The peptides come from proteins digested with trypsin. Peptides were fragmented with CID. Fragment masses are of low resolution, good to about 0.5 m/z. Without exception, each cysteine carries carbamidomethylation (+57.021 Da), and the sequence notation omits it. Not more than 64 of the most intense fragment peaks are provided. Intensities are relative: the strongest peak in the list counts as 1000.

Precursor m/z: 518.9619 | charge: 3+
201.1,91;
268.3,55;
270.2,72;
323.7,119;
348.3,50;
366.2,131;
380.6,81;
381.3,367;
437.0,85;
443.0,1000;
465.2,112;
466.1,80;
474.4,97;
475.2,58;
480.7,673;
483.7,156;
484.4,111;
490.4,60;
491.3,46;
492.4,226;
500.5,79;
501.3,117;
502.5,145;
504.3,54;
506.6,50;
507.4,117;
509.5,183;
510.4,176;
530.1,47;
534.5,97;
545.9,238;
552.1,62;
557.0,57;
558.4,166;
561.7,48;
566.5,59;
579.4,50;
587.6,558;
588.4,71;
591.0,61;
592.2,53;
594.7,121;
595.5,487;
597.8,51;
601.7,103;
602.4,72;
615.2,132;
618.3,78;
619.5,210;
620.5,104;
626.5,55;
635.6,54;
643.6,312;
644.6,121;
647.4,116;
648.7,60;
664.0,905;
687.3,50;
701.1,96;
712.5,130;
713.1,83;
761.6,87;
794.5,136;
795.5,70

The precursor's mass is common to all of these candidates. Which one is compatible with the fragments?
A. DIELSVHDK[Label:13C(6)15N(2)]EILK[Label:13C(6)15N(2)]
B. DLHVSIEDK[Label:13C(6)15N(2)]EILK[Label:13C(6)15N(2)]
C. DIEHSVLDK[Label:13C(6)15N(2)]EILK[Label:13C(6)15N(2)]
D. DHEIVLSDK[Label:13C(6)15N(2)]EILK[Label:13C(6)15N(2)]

B.

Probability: 0.99
Peak assignments:
| m/z | ion |
|---|---|
| 268.3 | y2 |
| 761.6 | y6 |
| 502.5 | y8^2 |
| 545.9 | y9^2 |
| 595.5 | y10^2 |
| 664.0 | y11^2 |
| 443.0 | y11^3 |
| 480.7 | y12^3 |
| 366.2 | b3 |
| 465.2 | b4 |
| 794.5 | b7 |
| 587.6 | b10^2 |
| 701.1 | b12^2 |
| 492.4 | y4-18 |
| 348.3 | b3-18 |
| 647.4 | b6-18 |
| 201.1 | a2 |
| 381.3 | y3 or y6^2 |
| 795.5 | b7 isotope |